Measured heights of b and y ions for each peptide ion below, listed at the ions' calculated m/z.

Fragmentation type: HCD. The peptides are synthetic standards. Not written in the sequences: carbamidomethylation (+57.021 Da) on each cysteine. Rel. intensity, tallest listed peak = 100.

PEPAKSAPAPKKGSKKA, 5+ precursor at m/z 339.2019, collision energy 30
218.150 = 25 (y2)
227.103 = 100 (b2)
305.531 = 8 (y9^3)
305.663 = 21 (b6^2)
324.155 = 22 (b3)
337.882 = 26 (y10^3)
361.561 = 18 (y11^3)
373.748 = 6 (y7^2)
395.193 = 17 (b4)
422.274 = 59 (y8^2)
457.793 = 77 (y9^2)
490.298 = 21 (y5)
506.319 = 30 (y10^2)
541.838 = 6 (y11^2)
618.393 = 26 (y6)
649.401 = 7 (y13^2)
746.488 = 7 (y7)
843.541 = 16 (y8)
914.578 = 9 (y9)

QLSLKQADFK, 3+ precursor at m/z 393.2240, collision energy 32
147.113 = 40 (y1)
240.626 = 1 (y4^2)
242.150 = 3 (b2)
294.181 = 100 (y2)
304.656 = 1 (y5^2)
329.182 = 1 (b3)
368.703 = 9 (y6^2)
409.208 = 11 (y3)
425.245 = 7 (y7^2)
442.745 = 1 (b8^2)
468.761 = 8 (y8^2)
480.245 = 18 (y4)
516.280 = 1 (b9^2)
525.303 = 1 (y9^2)
570.361 = 4 (b5)
608.304 = 15 (y5)
736.399 = 12 (y6)
849.483 = 1 (y7)
936.515 = 1 (y8)

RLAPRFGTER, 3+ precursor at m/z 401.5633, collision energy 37
175.119 = 100 (y1)
270.192 = 15 (b2)
297.695 = 14 (b5^2)
304.162 = 9 (y2)
305.153 = 1 (y5^2)
341.230 = 63 (b3)
383.204 = 1 (y6^2)
399.740 = 5 (b7^2)
405.209 = 13 (y3)
431.730 = 13 (y7^2)
438.282 = 12 (b4)
450.264 = 5 (b8^2)
462.231 = 59 (y4)
467.249 = 26 (y8^2)
514.785 = 11 (b9^2)
523.791 = 46 (y9^2)
609.299 = 51 (y5)

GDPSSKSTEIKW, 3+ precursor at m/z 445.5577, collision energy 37
173.056 = 75 (b2)
205.097 = 68 (y1)
333.192 = 100 (y2)
338.687 = 1 (y5^2)
382.203 = 12 (y6^2)
446.276 = 25 (y3)
489.766 = 16 (y8^2)
533.282 = 56 (y9^2)
575.319 = 13 (y4)
581.809 = 7 (y10^2)
676.366 = 15 (y5)
763.398 = 31 (y6)
891.493 = 9 (y7)
978.525 = 7 (y8)
1065.557 = 9 (y9)

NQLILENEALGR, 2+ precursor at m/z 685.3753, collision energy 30
175.119 = 2 (y1)
232.140 = 10 (y2)
243.109 = 88 (b2)
345.224 = 5 (y3)
356.193 = 71 (b3)
416.262 = 7 (y4)
451.241 = 1 (y8^2)
469.277 = 13 (b4)
545.304 = 4 (y5)
582.361 = 3 (b5)
659.347 = 21 (y6)
711.404 = 1 (b6)
788.390 = 39 (y7)
901.474 = 100 (y8)
954.489 = 1 (b8)
1014.558 = 71 (y9)
1025.526 = 1 (b9)
1127.642 = 50 (y10)
1138.610 = 1 (b10)

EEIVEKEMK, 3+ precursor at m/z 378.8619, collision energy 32
147.113 = 64 (y1)
259.092 = 8 (b2)
268.149 = 4 (y4^2)
278.153 = 82 (y2)
332.670 = 7 (y5^2)
364.695 = 2 (b6^2)
382.205 = 45 (y6^2)
407.196 = 46 (y3)
438.747 = 7 (y7^2)
535.291 = 70 (y4)
664.333 = 100 (y5)
728.383 = 2 (b6)
763.402 = 39 (y6)

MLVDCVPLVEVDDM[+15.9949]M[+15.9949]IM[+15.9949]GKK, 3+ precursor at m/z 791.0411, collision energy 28
147.113 = 5 (y1)
245.132 = 73 (b2)
332.229 = 4 (y3)
344.200 = 13 (b3)
459.227 = 7 (b4)
479.265 = 3 (y4)
619.258 = 5 (b5)
672.796 = 2 (y11^2)
718.326 = 5 (b6)
722.330 = 7 (y12^2)
827.398 = 100 (y14^2)
876.933 = 17 (y15^2)
886.419 = 5 (y7)
956.948 = 15 (y16^2)
1001.446 = 7 (y8)
1014.461 = 40 (y17^2)
1063.996 = 33 (y18^2)
1116.473 = 7 (y9)
1120.538 = 7 (y19^2)
1215.542 = 6 (y10)
1344.584 = 12 (y11)
1443.653 = 5 (y12)
1653.790 = 6 (y14)

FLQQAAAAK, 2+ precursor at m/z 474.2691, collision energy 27
147.113 = 18 (y1)
218.150 = 6 (y2)
261.160 = 40 (b2)
289.187 = 8 (y3)
344.193 = 25 (y7^2)
360.224 = 8 (y4)
389.218 = 7 (b3)
400.735 = 17 (y8^2)
431.261 = 18 (y5)
517.277 = 5 (b4)
559.320 = 41 (y6)
588.314 = 5 (b5)
687.378 = 100 (y7)
800.462 = 13 (y8)

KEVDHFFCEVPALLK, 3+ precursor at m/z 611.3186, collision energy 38
147.113 = 72 (y1)
187.144 = 5 (y3^2)
258.145 = 9 (b2)
260.197 = 55 (y2)
271.189 = 5 (y5^2)
305.153 = 21 (b5^2)
357.213 = 8 (b3)
373.281 = 21 (y3)
378.687 = 10 (b6^2)
444.318 = 11 (y4)
452.222 = 8 (b7^2)
465.260 = 2 (y8^2)
472.240 = 16 (b4)
532.237 = 11 (b8^2)
541.371 = 100 (y5)
596.758 = 30 (b9^2)
609.299 = 61 (b5)
640.439 = 13 (y6)
646.292 = 21 (b10^2)
694.819 = 5 (b11^2)
738.371 = 4 (y12^2)
756.367 = 17 (b6)
769.482 = 11 (y7)
852.427 = 2 (y14^2)
903.436 = 7 (b7)
929.512 = 14 (y8)
1063.467 = 2 (b8)
1076.581 = 9 (y9)
1192.509 = 8 (b9)
1223.649 = 3 (y10)
1291.578 = 10 (b10)
1459.667 = 2 (b12)

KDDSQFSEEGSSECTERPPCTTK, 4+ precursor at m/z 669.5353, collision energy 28
147.113 = 3 (y1)
244.129 = 2 (b2)
248.160 = 2 (y2)
287.627 = 2 (b5^2)
349.208 = 2 (y3)
359.156 = 3 (b3)
361.161 = 4 (b6^2)
404.677 = 8 (b7^2)
430.226 = 1 (y7^2)
446.188 = 4 (b4)
469.199 = 3 (b8^2)
489.219 = 3 (y12^3)
494.748 = 3 (y8^2)
518.229 = 2 (y13^3)
533.720 = 3 (b9^2)
537.236 = 1 (y14^3)
545.271 = 6 (y9^2)
562.231 = 3 (b10^2)
574.247 = 36 (b5)
580.251 = 1 (y15^3)
623.265 = 1 (y16^3)
625.287 = 20 (y10^2)
652.275 = 3 (y17^3)
689.808 = 17 (y11^2)
701.298 = 1 (y18^3)
703.344 = 11 (y6)
721.315 = 31 (b6)
733.324 = 30 (y12^2)
776.840 = 28 (y13^2)
805.351 = 100 (y14^2)
808.347 = 13 (b7)
859.445 = 2 (y7)
869.872 = 52 (y15^2)
934.393 = 23 (y16^2)
937.390 = 20 (b8)
977.909 = 11 (y17^2)
1051.444 = 1 (y18^2)
1066.432 = 3 (b9)
1123.454 = 2 (b10)

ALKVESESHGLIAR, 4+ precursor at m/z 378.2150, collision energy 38
175.119 = 35 (y1)
185.128 = 6 (b2)
246.156 = 16 (y2)
313.223 = 1 (b3)
333.706 = 25 (y6^2)
359.240 = 18 (y3)
377.222 = 11 (y7^2)
412.292 = 4 (b4)
441.743 = 3 (y8^2)
442.577 = 1 (y12^3)
472.324 = 17 (y4)
485.259 = 10 (y9^2)
529.346 = 100 (y5)
549.781 = 5 (y10^2)
599.315 = 3 (y11^2)
666.405 = 24 (y6)
753.437 = 25 (y7)
882.479 = 7 (y8)
969.511 = 18 (y9)
1098.554 = 6 (y10)
1197.622 = 1 (y11)

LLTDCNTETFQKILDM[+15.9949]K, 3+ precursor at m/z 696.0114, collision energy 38
147.113 = 24 (y1)
227.175 = 64 (b2)
294.148 = 100 (y2)
328.223 = 3 (b3)
409.175 = 39 (y3)
522.259 = 35 (y4)
570.310 = 2 (y9^2)
635.343 = 24 (y5)
726.345 = 3 (b12^2)
742.377 = 3 (y12^2)
763.438 = 18 (y6)
822.392 = 5 (y13^2)
891.497 = 7 (y7)
1038.565 = 10 (y8)
1139.613 = 11 (y9)
1268.656 = 5 (y10)
1369.703 = 4 (y11)
1483.746 = 3 (y12)

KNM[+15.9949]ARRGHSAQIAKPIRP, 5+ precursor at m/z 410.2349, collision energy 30
116.071 = 1 (y1)
193.132 = 1 (y3^2)
241.658 = 29 (y4^2)
272.172 = 4 (y2)
305.705 = 2 (y5^2)
375.861 = 6 (b10^3)
385.256 = 23 (y3)
418.548 = 17 (b11^3)
482.309 = 100 (y4)
563.288 = 13 (b10^2)
610.404 = 9 (y5)
627.318 = 24 (b11^2)
637.870 = 6 (y12^2)
681.441 = 4 (y6)
683.860 = 4 (b12^2)
719.378 = 1 (b13^2)

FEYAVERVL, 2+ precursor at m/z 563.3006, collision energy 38
132.102 = 1 (y1)
231.170 = 2 (y2)
277.118 = 45 (b2)
387.271 = 12 (y3)
440.182 = 4 (b3)
511.219 = 1 (b4)
516.314 = 24 (y4)
615.382 = 41 (y5)
686.420 = 67 (y6)
849.483 = 100 (y7)
895.431 = 2 (b7)
978.525 = 18 (y8)